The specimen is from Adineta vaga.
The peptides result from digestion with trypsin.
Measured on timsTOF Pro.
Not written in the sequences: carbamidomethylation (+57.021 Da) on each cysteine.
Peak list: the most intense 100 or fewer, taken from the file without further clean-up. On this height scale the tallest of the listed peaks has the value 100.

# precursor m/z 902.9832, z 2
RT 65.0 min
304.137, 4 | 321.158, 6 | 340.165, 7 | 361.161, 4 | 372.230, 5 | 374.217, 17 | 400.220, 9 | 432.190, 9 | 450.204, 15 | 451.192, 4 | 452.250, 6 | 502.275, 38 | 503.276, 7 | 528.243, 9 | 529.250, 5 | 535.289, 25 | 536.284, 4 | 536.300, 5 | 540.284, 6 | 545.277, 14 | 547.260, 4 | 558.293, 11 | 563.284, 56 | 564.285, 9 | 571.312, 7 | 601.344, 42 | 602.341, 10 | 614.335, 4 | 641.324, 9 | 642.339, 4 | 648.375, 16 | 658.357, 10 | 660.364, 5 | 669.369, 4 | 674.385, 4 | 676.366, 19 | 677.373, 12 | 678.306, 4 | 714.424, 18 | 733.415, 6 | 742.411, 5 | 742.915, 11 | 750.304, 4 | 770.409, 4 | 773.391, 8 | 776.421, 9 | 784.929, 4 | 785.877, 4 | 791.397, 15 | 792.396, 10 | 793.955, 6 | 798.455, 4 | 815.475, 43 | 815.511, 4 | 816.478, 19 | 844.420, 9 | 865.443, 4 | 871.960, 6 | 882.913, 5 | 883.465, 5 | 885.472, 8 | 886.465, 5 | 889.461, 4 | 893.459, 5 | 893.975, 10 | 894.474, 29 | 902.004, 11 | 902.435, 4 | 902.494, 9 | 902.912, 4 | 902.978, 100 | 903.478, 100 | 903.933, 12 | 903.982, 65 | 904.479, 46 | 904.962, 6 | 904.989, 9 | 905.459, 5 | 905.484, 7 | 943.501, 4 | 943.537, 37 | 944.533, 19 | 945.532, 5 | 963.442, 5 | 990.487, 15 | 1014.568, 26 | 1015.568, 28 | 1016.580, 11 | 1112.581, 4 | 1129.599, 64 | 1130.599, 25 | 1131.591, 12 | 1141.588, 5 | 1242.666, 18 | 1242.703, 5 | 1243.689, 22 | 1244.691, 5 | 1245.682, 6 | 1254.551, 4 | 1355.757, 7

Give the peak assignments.
374.217	y3
502.275	y4
601.344	y5
714.424	y6
815.475	y7
943.537	y8
1014.568	y9
1129.599	y10
1242.666	y11
1355.757	y12
742.411	y13++
450.204	b4
563.284	b5
676.366	b6
791.397	b7
990.487	b9
798.455	y7-NH3
1112.581	y10-NH3
669.369	y12-H2O++
733.415	y13-H2O++
432.190	b4-H2O
545.277	b5-H2O
658.357	b6-H2O
773.391	b7-H2O
844.420	b8-H2O
535.289	a5
648.375	a6
893.975	precursor-H2O++
894.474	precursor-NH3++
902.978	precursor++
400.220	internal GTQL
503.276	y4 isotope
564.285	b5 isotope
677.373	b6 isotope
792.396	b7 isotope
816.478	y7 isotope
903.478	precursor++ isotope
903.982	precursor++ 2nd isotope
904.479	precursor++ 3rd isotope
944.533	y8 isotope
945.532	y8 2nd isotope
1015.568	y9 isotope
1016.580	y9 2nd isotope
1130.599	y10 isotope

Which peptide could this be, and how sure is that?
1) YGTQLLDAQTLVQQAR - secure, 99%

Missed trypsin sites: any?
None.

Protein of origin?
EF-hand domain-containing protein (EDS130_LOCUS41252, A0A815RJ24, Adineta ricciae), residues 351 to 366; the same sequence is also encoded elsewhere (other genes: 3).

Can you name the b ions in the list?
b4, b5, b6, b7 and b9.

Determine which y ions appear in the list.
y3, y4, y5, y6, y7, y8, y9, y10, y11, y12 and y13.